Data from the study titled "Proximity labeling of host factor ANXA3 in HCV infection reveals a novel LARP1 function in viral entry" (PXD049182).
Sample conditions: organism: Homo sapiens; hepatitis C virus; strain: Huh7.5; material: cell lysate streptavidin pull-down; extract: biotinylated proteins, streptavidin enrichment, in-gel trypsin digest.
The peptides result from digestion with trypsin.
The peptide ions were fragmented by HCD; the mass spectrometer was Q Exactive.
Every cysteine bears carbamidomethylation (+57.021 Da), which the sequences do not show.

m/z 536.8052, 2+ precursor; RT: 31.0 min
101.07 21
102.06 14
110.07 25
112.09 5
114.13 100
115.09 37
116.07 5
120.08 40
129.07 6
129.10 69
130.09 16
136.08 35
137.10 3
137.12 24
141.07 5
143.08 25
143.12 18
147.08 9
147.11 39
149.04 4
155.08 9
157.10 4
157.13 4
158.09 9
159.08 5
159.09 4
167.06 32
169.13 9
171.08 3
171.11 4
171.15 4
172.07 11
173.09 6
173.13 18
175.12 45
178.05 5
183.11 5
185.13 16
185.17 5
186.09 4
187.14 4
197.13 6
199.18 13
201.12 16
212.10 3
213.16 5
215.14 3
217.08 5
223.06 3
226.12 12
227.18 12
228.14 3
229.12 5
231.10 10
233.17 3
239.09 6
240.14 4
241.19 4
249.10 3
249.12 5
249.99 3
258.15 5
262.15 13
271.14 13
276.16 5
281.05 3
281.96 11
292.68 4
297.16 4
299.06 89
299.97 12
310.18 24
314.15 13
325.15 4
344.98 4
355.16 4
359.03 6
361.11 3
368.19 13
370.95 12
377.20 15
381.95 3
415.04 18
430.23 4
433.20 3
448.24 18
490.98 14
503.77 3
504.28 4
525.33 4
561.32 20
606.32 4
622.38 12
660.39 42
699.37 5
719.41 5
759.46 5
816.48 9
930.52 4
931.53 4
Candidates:
1. AANGVVLATEK (confident, 99%)
Error: +3.2 ppm; Matched intensity: 28%; Backbone bonds with an ion: 9 of 10; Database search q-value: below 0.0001; Neutral mass: 1071.596 Da; Residues whose order the peaks leave open: none
Peak identities: 147.11 = y1; 276.16 = y2; 377.20 = y3; 448.24 = y4; 561.32 = y5; 660.39 = y6; 759.46 = y7; 816.48 = y8; 930.52 = y9; 143.08 = b2; 314.15 = b4; 129.10 = y1-H2O; 130.09 = y1-NH3; 258.15 = y2-H2O; 430.23 = y4-H2O; 115.09 = a2; 271.14 = int. NGV; 102.06 = imm. E; 931.53 = y9 13C